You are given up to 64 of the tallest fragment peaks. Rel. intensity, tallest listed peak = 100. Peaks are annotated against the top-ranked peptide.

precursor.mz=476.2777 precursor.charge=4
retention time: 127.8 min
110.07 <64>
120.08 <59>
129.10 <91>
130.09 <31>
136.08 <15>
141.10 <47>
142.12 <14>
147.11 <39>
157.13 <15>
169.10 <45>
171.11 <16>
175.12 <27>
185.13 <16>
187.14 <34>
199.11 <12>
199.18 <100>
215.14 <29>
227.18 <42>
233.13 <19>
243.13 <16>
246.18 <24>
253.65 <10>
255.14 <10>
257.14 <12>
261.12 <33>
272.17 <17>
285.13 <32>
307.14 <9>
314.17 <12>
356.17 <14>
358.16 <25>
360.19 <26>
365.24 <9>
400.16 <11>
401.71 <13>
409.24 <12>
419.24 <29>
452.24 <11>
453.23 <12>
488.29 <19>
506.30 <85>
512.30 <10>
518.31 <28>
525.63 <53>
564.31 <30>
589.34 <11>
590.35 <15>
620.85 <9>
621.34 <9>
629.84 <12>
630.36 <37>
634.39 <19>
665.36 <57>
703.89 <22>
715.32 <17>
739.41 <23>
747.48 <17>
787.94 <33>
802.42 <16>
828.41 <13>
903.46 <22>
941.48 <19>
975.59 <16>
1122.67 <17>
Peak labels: y1 +K 147.11, y2 +V 246.18, y3 +Y 409.24, y4 +P 506.30, y4^2 253.65, y5 +K 634.39, y6 +L 747.48, y8 +DI 975.59, y8^2 488.29, y9 +F 1122.67, y10^2 +H 630.36, y11^2 +F 703.89, y12^2 +A 739.41, y13^2 +P 787.94, y13^3 525.63, b2 +LL 227.18, y1-H2O 129.10, y1-NH3 130.09, a2 199.18, int PA-CO 141.10, int PA 169.10, int TP-CO 171.11, int LT-CO 187.14, int TP 199.11, int LT 215.14, int PY-CO 233.13, int FH-CO 257.14, int PY 261.12, int FH 285.13, int AFH 356.17, int PYV 360.19, int HFD 400.16, int PAFH 453.23, int PAFHFD 715.32, imm(H) 110.07, imm(F) 120.08, imm(Y) 136.08
Sequences that fit: {"LLTPAFHFDILKPYVK": "99%"}
Modified residues: none; Calculated mass: 1901.0815 Da; Mass error: +0.1 ppm; Matched intensity: 71%; Backbone bonds with an ion: 13 of 15; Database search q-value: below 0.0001; Order not shown by the fragments: D9-I10

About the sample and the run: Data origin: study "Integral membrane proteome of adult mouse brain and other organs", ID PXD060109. Material from Mus musculus was analysed. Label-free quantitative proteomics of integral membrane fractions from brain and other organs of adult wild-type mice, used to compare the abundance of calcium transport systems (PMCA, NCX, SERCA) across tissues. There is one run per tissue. Sample conditions: genotype: wild type; material: spleen; extract: integral membrane fraction (carbonate-extracted); time: adult. Protease for the digest: trypsin.